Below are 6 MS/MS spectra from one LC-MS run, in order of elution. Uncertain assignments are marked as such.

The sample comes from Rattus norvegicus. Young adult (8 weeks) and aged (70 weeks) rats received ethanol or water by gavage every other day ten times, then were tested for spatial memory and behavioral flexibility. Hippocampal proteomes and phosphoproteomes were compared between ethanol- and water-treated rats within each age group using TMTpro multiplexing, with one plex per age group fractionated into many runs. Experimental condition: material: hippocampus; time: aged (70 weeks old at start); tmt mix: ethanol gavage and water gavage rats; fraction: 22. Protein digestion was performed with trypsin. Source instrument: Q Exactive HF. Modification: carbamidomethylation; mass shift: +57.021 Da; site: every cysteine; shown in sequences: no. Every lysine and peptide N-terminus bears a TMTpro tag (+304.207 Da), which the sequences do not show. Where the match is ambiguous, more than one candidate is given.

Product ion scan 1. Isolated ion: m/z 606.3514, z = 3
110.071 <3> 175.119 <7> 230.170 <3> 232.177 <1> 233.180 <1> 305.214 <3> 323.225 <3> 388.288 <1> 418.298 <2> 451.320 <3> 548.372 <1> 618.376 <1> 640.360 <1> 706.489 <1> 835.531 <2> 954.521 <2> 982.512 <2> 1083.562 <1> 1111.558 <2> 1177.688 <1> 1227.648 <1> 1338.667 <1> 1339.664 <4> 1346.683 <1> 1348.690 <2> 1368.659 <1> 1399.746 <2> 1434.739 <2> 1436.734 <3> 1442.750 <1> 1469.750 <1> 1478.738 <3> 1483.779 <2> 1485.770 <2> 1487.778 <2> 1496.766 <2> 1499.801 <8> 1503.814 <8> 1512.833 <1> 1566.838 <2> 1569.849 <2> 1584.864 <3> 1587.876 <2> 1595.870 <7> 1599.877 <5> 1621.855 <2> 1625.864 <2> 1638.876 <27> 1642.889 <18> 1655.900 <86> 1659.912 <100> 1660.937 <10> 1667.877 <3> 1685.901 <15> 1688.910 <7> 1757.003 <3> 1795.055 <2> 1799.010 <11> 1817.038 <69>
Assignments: 175.119 y(1); 706.489 y(3); 835.531 y(4); 1177.688 y(7); 1399.746 y(9); 418.298 b(1); 640.360 b(3); 982.512 b(6); 1111.558 b(7); 954.521 a(6); 1083.562 a(7); 1817.038 prec; 305.214 intact tag
Sequence: IAENVEEVKR with a sodium ion in place of a proton (+21.982 Da); the site is not settled - 0.40

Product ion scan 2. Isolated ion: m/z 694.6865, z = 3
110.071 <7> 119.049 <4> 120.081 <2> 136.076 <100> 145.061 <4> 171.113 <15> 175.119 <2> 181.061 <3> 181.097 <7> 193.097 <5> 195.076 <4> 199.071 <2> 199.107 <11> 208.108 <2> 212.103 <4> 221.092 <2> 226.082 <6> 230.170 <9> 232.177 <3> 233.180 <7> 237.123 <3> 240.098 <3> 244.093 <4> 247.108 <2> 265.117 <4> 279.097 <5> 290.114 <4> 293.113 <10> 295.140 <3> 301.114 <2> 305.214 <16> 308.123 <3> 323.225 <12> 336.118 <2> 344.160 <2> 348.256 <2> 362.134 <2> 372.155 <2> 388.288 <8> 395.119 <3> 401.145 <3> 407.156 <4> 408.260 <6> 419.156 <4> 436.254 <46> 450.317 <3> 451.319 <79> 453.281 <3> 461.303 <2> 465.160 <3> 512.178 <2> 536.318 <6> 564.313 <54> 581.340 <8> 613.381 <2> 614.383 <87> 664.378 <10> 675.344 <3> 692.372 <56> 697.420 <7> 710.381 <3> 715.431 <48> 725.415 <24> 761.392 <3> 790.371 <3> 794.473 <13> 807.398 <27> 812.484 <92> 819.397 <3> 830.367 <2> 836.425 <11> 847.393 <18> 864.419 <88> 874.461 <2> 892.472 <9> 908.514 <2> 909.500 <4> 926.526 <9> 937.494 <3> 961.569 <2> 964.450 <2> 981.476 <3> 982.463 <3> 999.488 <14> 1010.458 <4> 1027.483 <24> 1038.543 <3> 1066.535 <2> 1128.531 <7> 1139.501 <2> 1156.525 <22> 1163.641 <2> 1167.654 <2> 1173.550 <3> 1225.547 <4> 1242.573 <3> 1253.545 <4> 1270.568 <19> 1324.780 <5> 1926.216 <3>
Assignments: 451.319 y(1); 614.383 y(2); 715.431 y(3); 812.484 y(4); 926.526 y(5); 436.254 b(1); 564.313 b(2); 692.372 b(3); 807.398 b(4); 864.419 b(5); 1027.483 b(6); 1156.525 b(7); 1270.568 b(8); 697.420 y(3)-H2O; 794.473 y(4)-H2O; 908.514 y(5)-H2O; 909.500 y(5)-NH3; 1038.543 y(6)-NH3; 675.344 b(3)-NH3; 790.371 b(4)-NH3; 847.393 b(5)-NH3; 1010.458 b(6)-NH3; 1139.501 b(7)-NH3; 1253.545 b(8)-NH3; 408.260 a(1); 536.318 a(2); 664.378 a(3); 836.425 a(5); 999.488 a(6); 1128.531 a(7); 1242.573 a(8); 171.113 internal-PT-CO; 181.097 internal-PT-H2O; 193.097 internal-GY-CO; 199.107 internal-PT; 212.103 internal-NP; 221.092 internal-GY; 237.123 internal-TY-CO; 244.093 internal-QN(+0.98); 247.108 internal-TY-H2O; 265.117 internal-TY; 293.113 internal-YE; 301.114 internal-QN(+0.98)G; 336.118 internal-N(+0.98)GY; 407.156 internal-YEN; 465.160 internal-N(+0.98)GYE; 136.076 imm. Y; 305.214 intact tag
Sequence: MQQN(+0.98)GYENPTYK - 0.99
Modified residues: deamidation on N4
Monoisotopic mass: 2081.0385 Da
Explained intensity: 82%
Cleavages seen: 11 of 11
Protein's organism: Rattus norvegicus

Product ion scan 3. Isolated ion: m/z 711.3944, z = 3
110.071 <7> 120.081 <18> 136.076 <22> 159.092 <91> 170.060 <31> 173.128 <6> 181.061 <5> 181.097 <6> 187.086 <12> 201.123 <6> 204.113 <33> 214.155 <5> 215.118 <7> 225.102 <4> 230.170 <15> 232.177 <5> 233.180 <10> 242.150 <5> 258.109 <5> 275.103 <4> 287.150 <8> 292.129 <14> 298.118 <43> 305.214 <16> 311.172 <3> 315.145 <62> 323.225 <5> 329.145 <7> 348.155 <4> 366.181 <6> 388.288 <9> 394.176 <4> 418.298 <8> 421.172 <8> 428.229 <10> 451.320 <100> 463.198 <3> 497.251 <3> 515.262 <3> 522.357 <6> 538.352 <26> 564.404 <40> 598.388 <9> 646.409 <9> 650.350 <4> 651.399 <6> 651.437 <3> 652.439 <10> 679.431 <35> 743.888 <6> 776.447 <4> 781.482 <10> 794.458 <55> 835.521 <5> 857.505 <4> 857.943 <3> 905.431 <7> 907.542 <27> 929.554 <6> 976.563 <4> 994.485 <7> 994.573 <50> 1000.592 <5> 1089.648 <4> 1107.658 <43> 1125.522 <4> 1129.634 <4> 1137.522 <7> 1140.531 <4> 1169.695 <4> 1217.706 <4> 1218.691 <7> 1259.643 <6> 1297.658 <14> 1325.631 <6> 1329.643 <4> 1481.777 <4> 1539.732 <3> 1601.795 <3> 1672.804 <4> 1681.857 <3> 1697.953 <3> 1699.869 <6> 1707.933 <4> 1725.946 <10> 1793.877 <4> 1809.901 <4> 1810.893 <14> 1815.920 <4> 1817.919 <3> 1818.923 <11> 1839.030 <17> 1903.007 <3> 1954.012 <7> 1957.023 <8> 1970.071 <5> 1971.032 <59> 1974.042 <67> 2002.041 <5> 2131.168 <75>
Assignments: 451.320 y(1); 651.399 y(3); 835.521 y(5); 1259.643 y(9); 743.888 y(11)^2; 1601.795 y(12); 857.943 y(13)^2; 418.298 b(1); 646.409 b(3); 1297.658 b(9); 1481.777 b(11); 1681.857 b(13); 305.214 intact tag
Sequence: LLDQVSAEDLAAEK + a sodium ion in place of a proton (+21.982 Da) (site open) - 0.25

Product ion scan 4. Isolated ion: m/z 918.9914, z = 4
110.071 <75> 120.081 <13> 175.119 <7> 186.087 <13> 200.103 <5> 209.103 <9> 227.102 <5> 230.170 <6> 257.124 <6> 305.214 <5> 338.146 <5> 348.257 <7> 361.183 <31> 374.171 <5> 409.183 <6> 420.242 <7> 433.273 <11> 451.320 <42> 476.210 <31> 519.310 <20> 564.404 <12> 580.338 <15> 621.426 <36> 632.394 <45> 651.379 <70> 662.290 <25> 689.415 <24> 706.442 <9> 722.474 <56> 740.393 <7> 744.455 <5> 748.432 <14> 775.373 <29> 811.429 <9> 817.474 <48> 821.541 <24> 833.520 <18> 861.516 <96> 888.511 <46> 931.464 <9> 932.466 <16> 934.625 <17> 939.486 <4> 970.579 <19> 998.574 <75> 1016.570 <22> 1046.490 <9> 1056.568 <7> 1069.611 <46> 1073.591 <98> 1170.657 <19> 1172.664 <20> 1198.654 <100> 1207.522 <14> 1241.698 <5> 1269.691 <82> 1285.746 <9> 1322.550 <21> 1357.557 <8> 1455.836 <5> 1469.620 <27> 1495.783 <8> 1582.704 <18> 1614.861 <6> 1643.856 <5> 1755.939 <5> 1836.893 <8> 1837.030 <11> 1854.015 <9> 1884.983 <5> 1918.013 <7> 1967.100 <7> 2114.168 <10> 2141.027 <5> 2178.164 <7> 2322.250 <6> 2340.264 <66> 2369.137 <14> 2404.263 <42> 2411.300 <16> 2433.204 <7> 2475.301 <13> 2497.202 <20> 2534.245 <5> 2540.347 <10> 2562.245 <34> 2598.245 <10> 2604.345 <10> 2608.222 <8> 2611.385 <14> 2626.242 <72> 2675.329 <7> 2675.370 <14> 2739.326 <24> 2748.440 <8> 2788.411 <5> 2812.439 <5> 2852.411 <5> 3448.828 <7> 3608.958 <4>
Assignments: 451.320 y(1); 564.404 y(2); 621.426 y(3); 722.474 y(4); 821.541 y(5); 934.625 y(6); 1455.836 y(10); 1918.013 y(14); 2178.164 y(16); 2404.263 y(18); 2475.301 y(19); 2604.345 y(20); 2675.370 y(21); 2812.439 y(22); 433.273 b(1); 580.338 b(2); 651.379 b(3); 748.432 b(4); 861.516 b(5); 998.574 b(6); 1069.611 b(7); 1198.654 b(8); 1269.691 b(9); 1495.783 b(11); 1755.939 b(13); 1884.983 b(14); 2369.137 b(18); 2497.202 b(19); 2626.242 b(20); 2739.326 b(21); 2852.411 b(22); 1854.015 y(14)-CH4SO; 1967.100 y(15)-CH4SO; 2114.168 y(16)-CH4SO; 2340.264 y(18)-CH4SO; 2411.300 y(19)-CH4SO; 2540.347 y(20)-CH4SO; 2611.385 y(21)-CH4SO; 2748.440 y(22)-CH4SO; 2433.204 b(19)-CH4SO; 2562.245 b(20)-CH4SO; 2608.222 b(20)-H2O; 2675.329 b(21)-CH4SO; 2788.411 b(22)-CH4SO; 833.520 a(5); 970.579 a(6); 1170.657 a(8); 1241.698 a(9); 2598.245 a(20); 209.103 internal-HA; 227.102 internal-PE; 338.146 internal-HAE; 374.171 internal-PEF; 409.183 internal-HAEA; 110.071 imm. H; 120.081 imm. F; 305.214 intact tag
Sequence: QFAPIHAEAPEFIEM(+15.99)SVEQEILVTGIK + a sodium ion in place of a proton (+21.982 Da) (site open) - 0.90

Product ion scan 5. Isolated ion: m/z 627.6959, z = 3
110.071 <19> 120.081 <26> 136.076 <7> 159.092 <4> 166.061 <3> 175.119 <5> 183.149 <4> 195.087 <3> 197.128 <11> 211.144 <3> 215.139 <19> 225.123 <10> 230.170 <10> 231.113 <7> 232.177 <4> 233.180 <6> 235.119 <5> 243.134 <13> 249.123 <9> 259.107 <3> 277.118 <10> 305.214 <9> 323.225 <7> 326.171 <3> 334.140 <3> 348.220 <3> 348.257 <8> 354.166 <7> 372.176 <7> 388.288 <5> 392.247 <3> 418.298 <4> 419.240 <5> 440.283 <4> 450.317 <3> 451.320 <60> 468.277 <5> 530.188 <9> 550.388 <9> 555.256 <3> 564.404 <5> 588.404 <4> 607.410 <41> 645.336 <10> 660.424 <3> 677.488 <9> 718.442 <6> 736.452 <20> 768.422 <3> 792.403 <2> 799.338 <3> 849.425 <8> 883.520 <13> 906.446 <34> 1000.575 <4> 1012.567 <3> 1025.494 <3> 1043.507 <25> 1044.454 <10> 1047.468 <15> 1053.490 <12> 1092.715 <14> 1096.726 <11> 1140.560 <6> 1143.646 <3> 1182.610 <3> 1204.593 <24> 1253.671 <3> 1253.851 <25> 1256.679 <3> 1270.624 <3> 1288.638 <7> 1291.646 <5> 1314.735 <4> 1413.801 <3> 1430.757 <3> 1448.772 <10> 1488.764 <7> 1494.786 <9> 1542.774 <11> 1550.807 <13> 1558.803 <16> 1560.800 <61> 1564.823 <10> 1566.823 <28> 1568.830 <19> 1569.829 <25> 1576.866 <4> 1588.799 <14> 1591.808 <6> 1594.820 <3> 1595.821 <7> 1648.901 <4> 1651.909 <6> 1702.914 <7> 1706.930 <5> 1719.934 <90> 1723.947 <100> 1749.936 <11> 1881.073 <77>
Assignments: 451.320 y(1); 564.404 y(2); 677.488 y(3); 1000.575 y(5); 1314.735 y(8); 1413.801 y(9); 468.277 b(1); 768.422 b(4); 1204.593 b(7); 1430.757 b(9); 440.283 a(1); 1881.073 prec; 136.076 imm. Y; 159.092 imm. W; 305.214 intact tag
Sequence: YVNSIWDLLK + a sodium ion in place of a proton (+21.982 Da) (site open) - 0.40

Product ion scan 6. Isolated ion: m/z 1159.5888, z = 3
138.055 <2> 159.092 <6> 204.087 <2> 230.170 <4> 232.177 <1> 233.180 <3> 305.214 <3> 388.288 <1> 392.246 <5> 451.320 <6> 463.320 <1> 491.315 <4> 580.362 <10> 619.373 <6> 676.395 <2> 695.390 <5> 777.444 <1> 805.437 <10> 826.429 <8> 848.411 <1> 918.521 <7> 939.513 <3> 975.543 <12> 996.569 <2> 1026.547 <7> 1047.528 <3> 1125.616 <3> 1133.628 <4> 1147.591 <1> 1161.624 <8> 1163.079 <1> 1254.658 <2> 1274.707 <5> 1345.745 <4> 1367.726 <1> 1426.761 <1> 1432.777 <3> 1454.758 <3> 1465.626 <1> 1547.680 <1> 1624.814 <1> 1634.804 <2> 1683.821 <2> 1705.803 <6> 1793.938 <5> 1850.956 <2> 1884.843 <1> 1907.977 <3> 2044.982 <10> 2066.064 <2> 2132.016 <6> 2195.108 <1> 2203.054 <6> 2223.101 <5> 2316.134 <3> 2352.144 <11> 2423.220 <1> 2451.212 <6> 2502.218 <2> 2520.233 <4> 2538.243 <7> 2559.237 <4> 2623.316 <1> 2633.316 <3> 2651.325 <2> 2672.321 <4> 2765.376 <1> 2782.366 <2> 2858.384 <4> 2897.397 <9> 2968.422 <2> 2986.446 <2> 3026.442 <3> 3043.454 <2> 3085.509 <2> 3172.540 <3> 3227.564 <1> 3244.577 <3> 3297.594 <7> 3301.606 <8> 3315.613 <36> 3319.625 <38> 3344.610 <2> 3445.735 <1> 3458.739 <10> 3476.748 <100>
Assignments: 451.320 y(1); 580.362 y(2); 695.390 y(3); 826.429 y(4); 939.513 y(5); 1026.547 y(6); 1125.616 y(7); 1254.658 y(8); 1683.821 y(12); 2044.982 y(15); 2132.016 y(16); 2203.054 y(17); 2316.134 y(18); 2502.218 y(19); 2559.237 y(20); 2672.321 y(21); 2858.384 y(23); 2986.446 y(24); 3085.509 y(25); 392.246 b(1); 491.315 b(2); 619.373 b(3); 676.395 b(4); 805.437 b(5); 918.521 b(6); 975.543 b(7); 1161.624 b(8); 1274.707 b(9); 1345.745 b(10); 1432.777 b(11); 1793.938 b(14); 1850.956 b(15); 1907.977 b(16); 2223.101 b(18); 2352.144 b(19); 2451.212 b(20); 2538.243 b(21); 2651.325 b(22); 2782.366 b(23); 2897.397 b(24); 3026.442 b(25); 2968.422 y(24)-H2O; 2520.233 b(21)-H2O; 2633.316 b(22)-H2O; 463.320 a(2); 777.444 a(5); 1133.628 a(8); 2195.108 a(18); 2423.220 a(20); 3476.748 prec; 159.092 imm. W; 305.214 intact tag
Sequence: SVQGELGWIASPLEGGWEEVSIMDEK with a sodium ion in place of a proton (+21.982 Da); the site is not settled - 0.90
Protein's organism: Rattus norvegicus